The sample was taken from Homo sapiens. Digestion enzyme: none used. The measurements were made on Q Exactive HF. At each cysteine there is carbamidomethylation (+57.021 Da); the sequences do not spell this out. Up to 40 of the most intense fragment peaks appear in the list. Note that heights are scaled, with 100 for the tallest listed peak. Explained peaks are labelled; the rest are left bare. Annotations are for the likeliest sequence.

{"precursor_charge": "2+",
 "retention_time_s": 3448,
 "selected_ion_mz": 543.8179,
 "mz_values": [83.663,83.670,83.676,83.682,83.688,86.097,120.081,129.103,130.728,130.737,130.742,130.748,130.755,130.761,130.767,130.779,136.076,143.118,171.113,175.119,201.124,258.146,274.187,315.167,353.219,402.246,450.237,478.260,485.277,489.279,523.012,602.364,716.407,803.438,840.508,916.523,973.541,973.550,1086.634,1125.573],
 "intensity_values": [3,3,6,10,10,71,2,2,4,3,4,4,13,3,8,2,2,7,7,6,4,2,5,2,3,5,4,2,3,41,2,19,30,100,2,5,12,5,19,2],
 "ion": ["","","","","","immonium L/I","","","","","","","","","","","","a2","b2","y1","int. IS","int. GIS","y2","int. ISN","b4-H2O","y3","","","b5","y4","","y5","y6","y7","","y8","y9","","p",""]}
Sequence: LGISNLSQVR, probability 99%
Formula: C46H83N15O15
Error: +1.8 ppm
Intensity explained: 78%
Cleavages seen: 9 of 9
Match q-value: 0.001
Source protein: Structural maintenance of chromosomes protein 2 (SMC2, O95347)
Protein positions: 49-58
Taxon: Homo sapiens